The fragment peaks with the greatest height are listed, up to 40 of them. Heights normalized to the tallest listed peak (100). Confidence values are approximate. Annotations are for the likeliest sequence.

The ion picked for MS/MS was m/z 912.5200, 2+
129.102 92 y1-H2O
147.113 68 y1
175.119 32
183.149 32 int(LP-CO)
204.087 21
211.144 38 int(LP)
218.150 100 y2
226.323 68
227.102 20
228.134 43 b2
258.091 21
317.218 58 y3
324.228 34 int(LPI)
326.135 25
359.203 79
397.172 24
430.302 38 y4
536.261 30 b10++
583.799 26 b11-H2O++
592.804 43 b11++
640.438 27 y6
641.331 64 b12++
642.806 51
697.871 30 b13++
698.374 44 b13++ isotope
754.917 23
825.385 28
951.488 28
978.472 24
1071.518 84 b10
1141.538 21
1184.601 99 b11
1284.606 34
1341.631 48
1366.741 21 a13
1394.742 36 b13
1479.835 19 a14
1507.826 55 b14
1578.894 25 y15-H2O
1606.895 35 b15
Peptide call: VQTASGQRQDLPILVAK
Certainty: 99%
Elemental formula: C79H138N24O25 | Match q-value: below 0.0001 | From protein: Neurocan core protein (Ncan, P55067) | Species: Rattus norvegicus | Observed mass: 1823.025 Da

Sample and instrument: This one is from Rattus norvegicus. Experimental condition: strain: Brown Norway; material: visual cortex. Enzymatic digestion was performed using trypsin. Spectra from Orbitrap Exploris 480.